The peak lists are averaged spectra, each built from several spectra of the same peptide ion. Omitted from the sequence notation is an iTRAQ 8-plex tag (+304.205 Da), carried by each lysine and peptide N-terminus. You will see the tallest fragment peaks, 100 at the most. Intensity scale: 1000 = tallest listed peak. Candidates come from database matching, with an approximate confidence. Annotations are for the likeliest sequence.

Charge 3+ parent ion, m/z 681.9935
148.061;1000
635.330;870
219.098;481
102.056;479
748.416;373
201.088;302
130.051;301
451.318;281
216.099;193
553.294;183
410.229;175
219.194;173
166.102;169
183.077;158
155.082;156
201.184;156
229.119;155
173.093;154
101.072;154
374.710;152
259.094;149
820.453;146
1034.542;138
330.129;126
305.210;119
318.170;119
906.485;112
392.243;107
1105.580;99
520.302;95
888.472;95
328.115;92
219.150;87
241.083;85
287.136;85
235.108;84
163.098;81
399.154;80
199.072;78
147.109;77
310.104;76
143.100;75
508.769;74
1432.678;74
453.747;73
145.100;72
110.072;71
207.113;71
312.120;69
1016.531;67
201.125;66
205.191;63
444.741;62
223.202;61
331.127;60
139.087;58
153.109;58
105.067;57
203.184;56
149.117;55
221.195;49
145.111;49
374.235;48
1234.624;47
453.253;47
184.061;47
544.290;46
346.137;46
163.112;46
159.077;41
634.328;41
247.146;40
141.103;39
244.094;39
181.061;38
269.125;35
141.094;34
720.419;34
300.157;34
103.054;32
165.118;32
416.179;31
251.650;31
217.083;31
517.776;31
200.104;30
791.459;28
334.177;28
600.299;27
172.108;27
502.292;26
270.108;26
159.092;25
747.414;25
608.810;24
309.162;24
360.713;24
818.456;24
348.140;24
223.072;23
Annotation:
mz,ion
148.061,y1
219.098,y2
348.140,y3
392.243,b1
520.302,b2
635.330,b3
748.416,b4
906.485,b6
1034.542,b7
1105.580,b8
1234.624,b9
130.051,y1-H2O
201.088,y2-H2O
330.129,y3-H2O
502.292,b2-H2O
888.472,b6-H2O
1016.531,b7-H2O
1432.678,b11-H2O
720.419,a4
159.077,AS internal
172.108,QA-CO internal
199.072,ES-H2O internal
200.104,QA internal
201.125,DL-CO internal
207.113,SF-CO internal
216.099,SQ internal
217.083,ES internal
219.150,FV-CO internal
229.119,DL internal
235.108,SF internal
241.083,EE-H2O internal
244.094,QD internal
247.146,FV internal
259.094,EE internal
269.125,ASQ-H2O internal
287.136,ASQ internal
300.157,DLA internal
334.177,SFV internal
416.179,SQAE internal
101.072,imm Q
102.056,imm E
305.210,tag ion
331.127,y3-H2O+i
Top candidate: SQDLASQAEESFVEAE, probability 99%
Chemical formula: C79[13C]7H134N21[15N]O35
Matched intensity: 61%
Protein match: Small ribosomal subunit protein uS2 (rpsB, P0A7V0)
Organism: Escherichia coli

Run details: Organism(s): Escherichia coli. Dissociation method: HCD.